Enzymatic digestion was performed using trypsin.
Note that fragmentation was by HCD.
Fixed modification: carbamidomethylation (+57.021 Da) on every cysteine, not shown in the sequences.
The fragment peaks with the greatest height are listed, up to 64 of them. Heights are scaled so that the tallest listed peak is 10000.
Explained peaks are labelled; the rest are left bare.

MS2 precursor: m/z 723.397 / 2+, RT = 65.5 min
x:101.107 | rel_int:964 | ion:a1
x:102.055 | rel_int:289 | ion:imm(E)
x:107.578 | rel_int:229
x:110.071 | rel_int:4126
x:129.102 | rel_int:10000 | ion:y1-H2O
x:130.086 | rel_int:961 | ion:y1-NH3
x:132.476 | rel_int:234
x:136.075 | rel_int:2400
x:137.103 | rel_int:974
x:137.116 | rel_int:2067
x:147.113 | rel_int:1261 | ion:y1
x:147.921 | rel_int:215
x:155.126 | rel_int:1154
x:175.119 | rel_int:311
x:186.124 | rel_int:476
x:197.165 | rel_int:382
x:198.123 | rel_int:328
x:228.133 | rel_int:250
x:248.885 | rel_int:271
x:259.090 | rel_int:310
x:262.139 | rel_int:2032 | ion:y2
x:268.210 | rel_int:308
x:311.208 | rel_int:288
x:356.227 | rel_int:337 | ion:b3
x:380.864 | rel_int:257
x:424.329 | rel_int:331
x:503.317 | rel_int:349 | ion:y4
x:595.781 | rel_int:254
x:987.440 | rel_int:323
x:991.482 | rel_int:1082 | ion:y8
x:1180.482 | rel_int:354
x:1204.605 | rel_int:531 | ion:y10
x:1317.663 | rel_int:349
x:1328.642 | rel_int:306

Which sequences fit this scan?
  KLNVTEQ[Deamidated]EKIDK, almost certain, 99%

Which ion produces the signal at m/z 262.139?
m/z 262.139 is labelled y2, which refers to the last 2 residues (DK), charge 1+.

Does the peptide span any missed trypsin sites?
Cleavage did not occur after K1 and K9; the total is 2.

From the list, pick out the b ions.
b3.

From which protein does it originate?
Alpha-enolase (ENO1, P06733), residues 81 to 92.